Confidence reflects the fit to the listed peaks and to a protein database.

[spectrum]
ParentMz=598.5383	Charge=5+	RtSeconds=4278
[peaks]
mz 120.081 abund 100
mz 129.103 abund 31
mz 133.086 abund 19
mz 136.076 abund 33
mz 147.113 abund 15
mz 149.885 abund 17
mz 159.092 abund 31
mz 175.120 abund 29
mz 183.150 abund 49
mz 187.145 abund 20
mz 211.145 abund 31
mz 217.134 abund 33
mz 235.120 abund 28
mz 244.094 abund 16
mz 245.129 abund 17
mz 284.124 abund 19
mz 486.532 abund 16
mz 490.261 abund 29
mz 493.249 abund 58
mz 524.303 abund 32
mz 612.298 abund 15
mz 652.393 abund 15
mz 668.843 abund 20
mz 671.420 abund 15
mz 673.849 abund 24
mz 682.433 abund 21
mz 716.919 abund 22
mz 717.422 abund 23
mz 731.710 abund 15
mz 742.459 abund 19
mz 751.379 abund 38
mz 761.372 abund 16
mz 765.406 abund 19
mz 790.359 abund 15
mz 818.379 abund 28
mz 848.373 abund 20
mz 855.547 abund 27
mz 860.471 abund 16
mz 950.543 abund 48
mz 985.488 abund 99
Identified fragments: 175.120 is y1, 751.379 is y6, 985.488 is y8, 493.249 is y8++, 673.849 is y11++, 682.433 is b6, 652.393 is b12++, 716.919 is b13++, 284.124 is internal-PGE, 120.081 is imm F, 717.422 is b13++ 13C
Match: KPFPLVKPLPGEEPLFTIPHTQEAFR (highly likely, 90%)
Mods: none | Formula: C143H218N34O36 | Monoisotopic mass: 2987.6273 Da | Precursor mass error: +9.3 ppm | Intensity explained: 39% | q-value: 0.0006 | Measured neutral mass: 2987.655 Da | Stretches of unproven order: K1-V6, K7-E12, P14-L15, F16-I18, P19-H20, T21-F25

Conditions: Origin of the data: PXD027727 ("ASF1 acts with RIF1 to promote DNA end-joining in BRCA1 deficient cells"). Taxon: Homo sapiens. Sample details: strain: HEK293T; material: cells; genotype: SFB tag knock-in at endogenous RIF1 N-terminus; treatment: bait: SFB-RIF1; extract: chromatin fraction, tandem affinity purification. Cleavage enzyme: trypsin. Spectra were acquired by HCD fragmentation; the instrument was Q Exactive HF.